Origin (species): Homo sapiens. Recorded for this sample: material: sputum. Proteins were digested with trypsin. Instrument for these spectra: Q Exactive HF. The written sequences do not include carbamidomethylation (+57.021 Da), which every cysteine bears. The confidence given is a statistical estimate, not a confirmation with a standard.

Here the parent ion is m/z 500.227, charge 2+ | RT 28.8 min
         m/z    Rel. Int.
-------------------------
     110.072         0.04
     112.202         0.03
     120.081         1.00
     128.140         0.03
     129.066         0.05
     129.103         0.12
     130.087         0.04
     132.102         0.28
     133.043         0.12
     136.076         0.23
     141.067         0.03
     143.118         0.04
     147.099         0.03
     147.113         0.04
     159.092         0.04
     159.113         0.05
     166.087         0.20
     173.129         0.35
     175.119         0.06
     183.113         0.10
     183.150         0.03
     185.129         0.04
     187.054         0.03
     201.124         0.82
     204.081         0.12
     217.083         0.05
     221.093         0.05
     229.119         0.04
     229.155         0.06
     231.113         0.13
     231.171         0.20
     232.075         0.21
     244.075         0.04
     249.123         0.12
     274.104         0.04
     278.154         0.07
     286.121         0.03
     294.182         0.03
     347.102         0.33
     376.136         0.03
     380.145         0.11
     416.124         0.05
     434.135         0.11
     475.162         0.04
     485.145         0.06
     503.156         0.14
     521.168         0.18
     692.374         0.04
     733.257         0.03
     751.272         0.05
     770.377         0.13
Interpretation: CADSSFTVL [99%]
Mods: only the fixed ones | Formula: C42H66N10O16S | Explained intensity: 69% | Bonds covered: 6 of 8 | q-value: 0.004 | Organism: Homo sapiens | Measured neutral mass: 998.439 Da | Termini: one end was not made by the enzyme | Order taken from the database: C1-A2, F6-T7
Interpreted peaks:
| m/z | ion |
|---|---|
| 120.081 | immonium F |
| 132.102 | y1 |
| 133.043 | a1 |
| 173.129 | TV-CO internal |
| 183.113 | TV-H2O internal |
| 201.124 | TV internal |
| 204.081 | a2 |
| 231.113 | FT-H2O internal |
| 231.171 | y2 |
| 232.075 | b2 |
| 249.123 | FT internal |
| 274.104 | ADS internal |
| 347.102 | b3 |
| 416.124 | b4-H2O |
| 434.135 | b4 |
| 503.156 | b5-H2O |
| 521.168 | b5 |
| 751.272 | b7-H2O |